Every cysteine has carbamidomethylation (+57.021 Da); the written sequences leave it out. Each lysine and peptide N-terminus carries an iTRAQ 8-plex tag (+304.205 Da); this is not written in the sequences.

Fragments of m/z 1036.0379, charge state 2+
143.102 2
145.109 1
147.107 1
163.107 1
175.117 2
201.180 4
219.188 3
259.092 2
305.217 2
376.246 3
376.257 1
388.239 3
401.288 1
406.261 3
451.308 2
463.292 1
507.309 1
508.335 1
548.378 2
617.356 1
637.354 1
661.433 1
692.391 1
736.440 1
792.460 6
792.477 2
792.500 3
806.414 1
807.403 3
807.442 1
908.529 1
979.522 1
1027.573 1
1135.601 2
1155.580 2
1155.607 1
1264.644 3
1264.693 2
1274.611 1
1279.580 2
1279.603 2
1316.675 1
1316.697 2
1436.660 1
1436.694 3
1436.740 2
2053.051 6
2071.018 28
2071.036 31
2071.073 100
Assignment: TTQGDEVEDMFILLR (prob. 90%)
Mods: only the fixed ones
Mass error: +0.1 ppm
Backbone bonds with an ion: 10 of 14
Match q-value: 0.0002
Source protein: Diphthine--ammonia ligase (Ahy_A06g029093, A0A445CSF3)
Location: 75-89
Neutral mass: 2070.061 Da
Residues whose order the peaks leave open: V7-D9, F11-I12
Matched peaks: 175.117 (y1), 401.288 (y3), 406.261 (b1), 507.309 (b2), 617.356 (b3-H2O), 661.433 (y5), 692.391 (b4), 792.477 (y6), 807.403 (b5), 1135.601 (y9), 1264.644 (y10), 1279.603 (b9), 1436.694 (y12)

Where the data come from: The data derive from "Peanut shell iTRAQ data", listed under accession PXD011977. Sample source (organism): Arachis hypogaea. Sample conditions: run type: fraction series; material: shell; extract: high-pH reversed-phase peptide fraction; itraq channels: mixed treatment conditions. Proteins were cut into peptides with trypsin. Data were collected on TripleTOF 5600.